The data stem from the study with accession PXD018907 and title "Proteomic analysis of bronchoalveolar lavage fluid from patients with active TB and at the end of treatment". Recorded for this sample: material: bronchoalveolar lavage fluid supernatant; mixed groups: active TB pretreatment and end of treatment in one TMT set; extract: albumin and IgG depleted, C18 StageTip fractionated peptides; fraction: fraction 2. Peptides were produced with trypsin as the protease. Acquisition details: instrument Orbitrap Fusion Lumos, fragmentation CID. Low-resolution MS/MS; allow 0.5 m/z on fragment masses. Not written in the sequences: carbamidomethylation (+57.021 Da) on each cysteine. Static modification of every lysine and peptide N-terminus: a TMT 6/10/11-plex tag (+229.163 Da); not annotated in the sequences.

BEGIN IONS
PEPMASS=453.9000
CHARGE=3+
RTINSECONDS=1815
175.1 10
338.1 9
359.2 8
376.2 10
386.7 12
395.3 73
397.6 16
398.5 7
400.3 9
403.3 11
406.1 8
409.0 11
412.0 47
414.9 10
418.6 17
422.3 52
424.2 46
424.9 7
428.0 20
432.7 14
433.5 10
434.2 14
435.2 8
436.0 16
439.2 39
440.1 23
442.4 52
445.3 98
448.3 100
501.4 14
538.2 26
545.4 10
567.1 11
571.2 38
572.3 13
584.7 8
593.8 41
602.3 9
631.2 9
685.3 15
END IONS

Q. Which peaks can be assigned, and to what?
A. y1 = 175.1, y3 = 439.2, y4 = 538.2, y5(2+) = 338.1, y6(2+) = 395.3, y8(2+) = 501.4, b1 = 359.2, b3 = 571.2, b4 = 685.3, b5(2+) = 412.0, b3 13C = 572.3

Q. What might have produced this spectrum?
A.
* EPDNHVYTR: very strong

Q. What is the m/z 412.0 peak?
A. That's b5(2+) at m/z 412.0, in other words the first 5 residues (EPDNH), charge 2+.

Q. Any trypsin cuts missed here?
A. None.

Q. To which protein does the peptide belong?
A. Glutathione hydrolase 1 proenzyme (GGT1, P19440), residues 32 to 40; the same sequence is also encoded elsewhere (other genes: 2).

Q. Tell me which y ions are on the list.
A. y1, y3, y4, y5, y6 and y8.